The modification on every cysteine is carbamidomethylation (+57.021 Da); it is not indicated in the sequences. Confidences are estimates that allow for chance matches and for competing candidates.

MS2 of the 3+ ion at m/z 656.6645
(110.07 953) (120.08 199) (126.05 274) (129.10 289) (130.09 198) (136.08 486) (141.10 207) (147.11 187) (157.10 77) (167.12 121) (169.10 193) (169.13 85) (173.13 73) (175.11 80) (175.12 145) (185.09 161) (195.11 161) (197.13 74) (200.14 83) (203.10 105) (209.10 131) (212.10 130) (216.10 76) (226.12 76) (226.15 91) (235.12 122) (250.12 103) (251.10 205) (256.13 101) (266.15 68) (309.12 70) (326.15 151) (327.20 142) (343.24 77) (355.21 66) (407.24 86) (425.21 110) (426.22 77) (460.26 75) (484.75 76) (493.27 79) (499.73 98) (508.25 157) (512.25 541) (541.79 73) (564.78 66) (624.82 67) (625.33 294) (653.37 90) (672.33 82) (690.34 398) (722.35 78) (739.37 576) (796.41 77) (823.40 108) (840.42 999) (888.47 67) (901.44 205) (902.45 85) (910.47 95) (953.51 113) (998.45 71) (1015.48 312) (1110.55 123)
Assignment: KPFSTEPNNLTNLSSYR (confidence 99%)
Modifications: none | Chemical formula: C86H134N24O29 | Precursor mass error: -1.6 ppm | Explained intensity: 54% | Bond coverage: 11 of 16 | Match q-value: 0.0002 | From protein: Large ribosomal subunit protein eL28 (110675493, Q1HRJ1) | Neutral mass: 1966.972 Da | Order taken from the database: K1-P2, F3-S4, T5-E6, P7-N8, S15-Y16
Ions assigned:
120.08	immonium F
136.08	immonium Y
175.12	y(1)
212.10	int. PN
216.10	int. TN
226.15	b(2)
251.10	int. SY
326.15	int. PNN
355.21	b(3)-18
425.21	y(3)
460.26	b(4)
499.73	b(9)-17(2+)
508.25	b(9)(2+)
512.25	y(4)
564.78	b(10)(2+)
625.33	y(5)
672.33	b(12)(2+)
690.34	b(6)
722.35	y(6)-17
739.37	y(6)
823.40	y(7)-17
840.42	y(7)
901.44	b(8)
953.51	y(8)
998.45	b(9)-17
1015.48	b(9)
1110.55	b(10)-18

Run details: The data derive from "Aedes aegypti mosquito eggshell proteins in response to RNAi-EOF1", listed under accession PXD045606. The sample was obtained from Aedes aegypti aegypti. Digest: trypsin. Measurements were performed with Q Exactive Plus as the instrument.